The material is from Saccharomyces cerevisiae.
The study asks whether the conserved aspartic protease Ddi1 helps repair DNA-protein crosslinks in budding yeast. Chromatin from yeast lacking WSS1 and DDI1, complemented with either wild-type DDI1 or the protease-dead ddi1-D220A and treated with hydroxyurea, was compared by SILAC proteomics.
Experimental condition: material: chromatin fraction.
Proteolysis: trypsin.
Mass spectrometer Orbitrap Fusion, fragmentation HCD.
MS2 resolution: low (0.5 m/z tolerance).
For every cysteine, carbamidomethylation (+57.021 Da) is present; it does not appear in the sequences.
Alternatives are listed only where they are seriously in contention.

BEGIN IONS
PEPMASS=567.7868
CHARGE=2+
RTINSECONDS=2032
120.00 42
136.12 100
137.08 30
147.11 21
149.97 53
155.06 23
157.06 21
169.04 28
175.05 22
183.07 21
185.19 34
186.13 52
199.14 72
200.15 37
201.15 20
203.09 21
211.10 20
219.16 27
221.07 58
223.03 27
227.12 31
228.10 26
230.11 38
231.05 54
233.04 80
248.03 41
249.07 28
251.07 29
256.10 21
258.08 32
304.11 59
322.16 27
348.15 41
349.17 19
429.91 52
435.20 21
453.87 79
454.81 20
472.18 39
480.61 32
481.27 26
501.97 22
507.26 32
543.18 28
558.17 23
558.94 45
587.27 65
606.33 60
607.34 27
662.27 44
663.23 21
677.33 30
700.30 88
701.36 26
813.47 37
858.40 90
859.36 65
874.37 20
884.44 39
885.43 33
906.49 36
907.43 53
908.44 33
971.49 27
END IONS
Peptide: YSALIDSEAR[+10.0083]
ID confidence: very high
Modifications: a heavy SILAC label on R10; Elemental formula: C42[13C]6H77N9[15N]4O18; Error: -0.2 ppm; Bonds covered: 8 of 9; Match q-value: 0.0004; Residues whose order the peaks leave open: S7-E8
Peak labels: 185.19 = y1; 256.10 = y2; 472.18 = y4; 587.27 = y5; 700.30 = y6; 813.47 = y7; 884.44 = y8; 971.49 = y9; 251.07 = b2; 322.16 = b3; 435.20 = b4; 233.04 = b2-H2O; 304.11 = b3-H2O; 223.03 = a2; 558.94 = parent-H2O²⁺; 701.36 = y6+i